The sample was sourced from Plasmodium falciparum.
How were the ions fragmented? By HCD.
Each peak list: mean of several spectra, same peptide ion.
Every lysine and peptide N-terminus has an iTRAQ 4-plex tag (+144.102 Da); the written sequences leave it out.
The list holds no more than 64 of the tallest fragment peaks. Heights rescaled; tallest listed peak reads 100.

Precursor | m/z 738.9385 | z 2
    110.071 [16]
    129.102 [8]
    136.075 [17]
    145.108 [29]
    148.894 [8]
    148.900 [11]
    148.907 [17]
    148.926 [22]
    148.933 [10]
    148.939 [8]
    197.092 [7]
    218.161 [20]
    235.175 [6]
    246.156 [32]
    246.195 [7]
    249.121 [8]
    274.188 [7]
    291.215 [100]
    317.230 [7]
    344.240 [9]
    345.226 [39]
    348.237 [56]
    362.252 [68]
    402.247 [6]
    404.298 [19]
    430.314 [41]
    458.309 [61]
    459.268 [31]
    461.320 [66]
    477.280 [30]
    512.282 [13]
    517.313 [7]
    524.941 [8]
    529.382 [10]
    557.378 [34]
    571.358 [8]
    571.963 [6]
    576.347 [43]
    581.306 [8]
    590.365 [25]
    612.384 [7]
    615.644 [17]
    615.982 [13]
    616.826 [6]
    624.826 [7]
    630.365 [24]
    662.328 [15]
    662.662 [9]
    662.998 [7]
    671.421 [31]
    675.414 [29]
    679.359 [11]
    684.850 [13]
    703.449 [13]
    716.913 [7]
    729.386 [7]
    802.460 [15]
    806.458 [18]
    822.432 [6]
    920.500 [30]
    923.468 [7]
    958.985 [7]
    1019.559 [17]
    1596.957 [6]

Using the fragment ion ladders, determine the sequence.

In neutral form, the 2+ precursor at m/z 738.9385 has a mass of 1475.862 Da.

y series, read from the C-terminus, beginning at water plus a proton (19.018):
y1 291.215: +272.197 = K(+144.10)
y2 362.252: +71.037 = A
y3 461.320: +99.068 = V
y4 576.347: +115.027 = D
y5 675.414: +99.067 = V
y6 806.458: +131.044 = M
y7 920.500: +114.042 = N
y8 1019.559: +99.059 = V
Step from the final y ion to the whole peptide (MH+): 457.31 = a stretch of undetermined residues

The b series is read from the N-terminus and starts from a proton (1.007):
b1 246.156: +245.149 = T with the terminal +144.10
b2 345.226: +99.070 = V
b3 458.309: +113.083 = L/I
b4 557.378: +99.069 = V
b5 671.421: +114.043 = N
b6 802.460: +131.039 = M

It matches TVIVNMVDVAK, which is 1475.863 Da by calculation. These steps cannot tell L from I.

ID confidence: 99%
Fragment ions: {"145.108": "cleaved tag", "218.161": "a1+", "246.156": "b1+", "274.188": "y1-NH3+", "291.215": "y1+", "317.230": "a2+", "344.240": "y2-H2O+", "345.226": "b2+", "362.252": "y2+", "430.314": "a3+", "458.309": "b3+", "461.320": "y3+", "529.382": "a4+", "557.378": "b4+", "576.347": "y4+", "671.421": "b5+", "675.414": "y5+", "802.460": "b6+", "806.458": "y6+", "920.500": "y7+", "1019.559": "y8+"}